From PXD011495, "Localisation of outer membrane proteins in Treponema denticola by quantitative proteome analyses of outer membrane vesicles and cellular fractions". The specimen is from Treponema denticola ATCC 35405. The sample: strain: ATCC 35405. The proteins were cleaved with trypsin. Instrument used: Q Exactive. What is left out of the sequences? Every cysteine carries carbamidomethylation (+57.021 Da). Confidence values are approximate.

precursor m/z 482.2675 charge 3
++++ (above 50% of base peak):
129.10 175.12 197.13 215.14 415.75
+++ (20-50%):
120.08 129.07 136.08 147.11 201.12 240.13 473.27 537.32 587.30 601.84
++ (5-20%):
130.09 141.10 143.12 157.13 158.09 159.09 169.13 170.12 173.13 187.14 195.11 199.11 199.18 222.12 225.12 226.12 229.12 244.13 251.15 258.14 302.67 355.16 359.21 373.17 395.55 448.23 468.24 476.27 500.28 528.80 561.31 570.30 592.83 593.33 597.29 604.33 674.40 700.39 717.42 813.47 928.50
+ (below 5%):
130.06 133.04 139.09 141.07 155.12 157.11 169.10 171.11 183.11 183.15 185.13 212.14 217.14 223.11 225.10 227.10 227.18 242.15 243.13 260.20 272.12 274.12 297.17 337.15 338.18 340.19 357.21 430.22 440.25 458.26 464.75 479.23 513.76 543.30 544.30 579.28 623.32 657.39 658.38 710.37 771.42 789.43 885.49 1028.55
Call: EIEKDIISWRR [secure]
Elemental formula: C64H105N19O19
Explained intensity: 55%
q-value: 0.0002
Protein match: Peptidase, M20/M25/M40 family (TDE_0654, Q73PZ1)
Position in protein: 9-19
Protein's organism: Treponema denticola
Neutral mass: 1443.781 Da
Order taken from the database: W9-R10
Ion assignments: 157.11 [y_1-H2O], 158.09 [y_1-NH3], 159.09 [W immonium], 173.13 [int. IS-CO], 175.12 [y_1], 183.11 [int. IS-H2O], 199.18 [int. II-CO], 201.12 [int. IS], 215.14 [a_2], 225.12 [b_2-H2O], 227.18 [int. II], 229.12 [int. DI], 240.13 [int. EK-H2O], 243.13 [b_2], 244.13 [int. KD], 258.14 [int. EK], 274.12 [int. SW], 302.67 [y_4^2], 355.16 [int. EKD-H2O], 357.21 [int. KDI], 359.21 [y_5^2], 373.17 [int. EKD], 415.75 [y_6^2], 430.22 [int. SWR], 464.75 [b_8^2], 473.27 [y_7^2], 476.27 [p-H2O^3], 500.28 [b_4], 528.80 [y_8-NH3^2], 537.32 [y_8^2], 543.30 [int. ISWR], 587.30 [y_4-NH3], 592.83 [y_9-H2O^2], 593.33 [y_9-H2O^2 iso1], 597.29 [b_5-H2O], 601.84 [y_9^2], 604.33 [y_4], 658.38 [y_10^2], 700.39 [y_5-NH3], 710.37 [b_6-H2O], 717.42 [y_5], 813.47 [y_6-NH3], 928.50 [b_8]